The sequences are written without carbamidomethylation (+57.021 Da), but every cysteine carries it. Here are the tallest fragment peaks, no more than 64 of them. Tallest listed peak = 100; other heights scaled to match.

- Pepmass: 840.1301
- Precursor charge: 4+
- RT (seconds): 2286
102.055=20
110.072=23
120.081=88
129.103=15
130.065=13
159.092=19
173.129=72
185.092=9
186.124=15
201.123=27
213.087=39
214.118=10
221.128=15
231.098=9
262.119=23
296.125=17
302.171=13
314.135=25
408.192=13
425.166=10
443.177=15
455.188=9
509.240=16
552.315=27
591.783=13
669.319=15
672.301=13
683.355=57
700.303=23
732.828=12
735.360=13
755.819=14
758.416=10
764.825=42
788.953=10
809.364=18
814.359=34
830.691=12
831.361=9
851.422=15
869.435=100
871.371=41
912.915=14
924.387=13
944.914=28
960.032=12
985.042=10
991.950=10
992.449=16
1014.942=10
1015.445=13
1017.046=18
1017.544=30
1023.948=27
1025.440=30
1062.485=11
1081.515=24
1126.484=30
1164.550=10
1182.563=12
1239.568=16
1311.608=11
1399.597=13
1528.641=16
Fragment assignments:
408.192  y4
509.240  y5 +T
672.301  y6 +Y
809.364  y7 +H
924.387  y8 +D
1025.440  y9 +T
1126.484  y10 +T
1239.568  y11 +L
1399.597  y12 +C
700.303  y12^2+
1528.641  y13 +E
764.825  y13^2+
814.359  y14^2+ +V
944.914  y16^2+ +FN
1023.948  y18^2+ +GT
201.123  b2 +SL
302.171  b3 +T
552.315  b5 +LH
683.355  b6 +M
869.435  b7 +W
1081.515  b9 +PD
1182.563  b10 +T
591.783  b10^2+
1311.608  b11 +E
129.103  y1-H2O
1062.485  y10-CH4SO
732.828  y13-CH4SO^2+
755.819  y13-H2O^2+
912.915  y16-CH4SO^2+
991.950  y18-CH4SO^2+
1014.942  y18-H2O^2+
1015.445  y18-NH3^2+
851.422  b7-H2O
1164.550  b10-H2O
173.129  a2
185.092  int(PD-CO)
186.124  int(NV-CO)
213.087  int(PD)
214.118  int(NV)
231.098  int(TE)
262.119  int(FN)
296.125  int(PDT-H2O)
314.135  int(PDT)
443.177  int(PDTE)
455.188  int(HMW)
102.055  immonium E
110.072  immonium H
120.081  immonium F
159.092  immonium W
992.449  y18-CH4SO^2+ iso1
Proposed peptides: {"SLTLHMWPDTEGTFNVECLTTDHYTGGM[+15.9949]K": 0.99}
Mods: oxidation on M28
Elemental formula: C145H217N37O49S3
Monoisotopic mass: 3356.4788 Da
Share of listed intensity explained: 84%
Backbone bonds with an ion: 20 of 28
Protein match: Ceruloplasmin (CP, P00450)
Location: 682-710
Residues whose order the peaks leave open: S1-L2, L4-H5, P8-D9, G12-T13, F14-N15, G26-K29

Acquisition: The sample is from Homo sapiens. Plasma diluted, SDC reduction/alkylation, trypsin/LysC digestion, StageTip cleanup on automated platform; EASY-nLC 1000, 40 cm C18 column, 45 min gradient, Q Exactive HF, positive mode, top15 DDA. Recorded for this sample: material: blood plasma. MS/MS fragmentation: HCD.